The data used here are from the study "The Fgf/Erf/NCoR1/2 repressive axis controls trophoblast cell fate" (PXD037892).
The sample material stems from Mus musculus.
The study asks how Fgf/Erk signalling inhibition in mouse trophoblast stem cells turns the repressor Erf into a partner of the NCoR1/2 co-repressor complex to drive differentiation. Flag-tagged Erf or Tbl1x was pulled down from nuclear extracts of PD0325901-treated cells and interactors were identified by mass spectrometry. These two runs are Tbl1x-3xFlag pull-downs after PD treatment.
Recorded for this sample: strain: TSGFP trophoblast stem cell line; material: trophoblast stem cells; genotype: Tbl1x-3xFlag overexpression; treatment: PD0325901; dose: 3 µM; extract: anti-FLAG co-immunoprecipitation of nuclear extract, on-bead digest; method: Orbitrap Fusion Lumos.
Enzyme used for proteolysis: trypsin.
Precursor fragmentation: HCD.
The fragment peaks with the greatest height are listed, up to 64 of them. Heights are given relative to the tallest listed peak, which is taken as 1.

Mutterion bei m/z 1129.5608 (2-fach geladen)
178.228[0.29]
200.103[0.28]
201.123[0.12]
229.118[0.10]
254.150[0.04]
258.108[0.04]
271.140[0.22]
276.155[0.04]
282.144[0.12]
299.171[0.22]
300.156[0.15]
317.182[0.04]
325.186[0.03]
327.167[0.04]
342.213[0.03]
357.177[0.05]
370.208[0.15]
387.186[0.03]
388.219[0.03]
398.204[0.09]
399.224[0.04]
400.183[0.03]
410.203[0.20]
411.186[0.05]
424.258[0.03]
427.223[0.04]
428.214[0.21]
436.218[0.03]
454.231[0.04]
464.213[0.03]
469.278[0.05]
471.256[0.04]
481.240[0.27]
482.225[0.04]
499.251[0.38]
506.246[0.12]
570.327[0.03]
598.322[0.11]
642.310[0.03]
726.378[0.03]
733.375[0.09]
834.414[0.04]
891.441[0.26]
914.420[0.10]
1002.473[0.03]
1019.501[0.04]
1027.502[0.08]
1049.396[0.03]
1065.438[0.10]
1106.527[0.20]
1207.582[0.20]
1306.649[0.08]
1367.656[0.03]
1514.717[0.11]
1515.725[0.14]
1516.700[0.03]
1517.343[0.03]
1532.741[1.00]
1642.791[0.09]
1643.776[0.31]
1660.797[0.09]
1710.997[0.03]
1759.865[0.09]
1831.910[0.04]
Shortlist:
1. EVAQAVQPEVTSQGTNITEEK (0.99)
PTMs: none; Chemical formula: C94H156N26O38; Mass error: -0.1 ppm; Species: Mus musculus
Peaks accounted for: 276.16 = y2; 506.25 = y4; 733.38 = y6; 834.41 = y7; 891.44 = y8; 1019.50 = y9; 1106.53 = y10; 1207.58 = y11; 1306.65 = y12; 1532.74 = y14; 1660.80 = y15; 1759.87 = y16; 229.12 = b2; 300.16 = b3; 428.21 = b4; 499.25 = b5; 598.32 = b6; 726.38 = b7; 387.19 = y3-H2O; 1002.47 = y9-NH3; 1514.72 = y14-H2O; 1515.73 = y14-NH3; 1642.79 = y15-H2O; 1643.78 = y15-NH3; 282.14 = b3-H2O; 410.20 = b4-H2O; 411.19 = b4-NH3; 481.24 = b5-H2O; 482.23 = b5-NH3; 201.12 = a2; 471.26 = a5; 570.33 = a6; 200.10 = int(AQ); 271.14 = int(AQA); 299.17 = int(VAQ); 325.19 = int(VQP); 370.21 = int(VAQA); 454.23 = int(VQPE); 642.31 = int(PEVTSQ)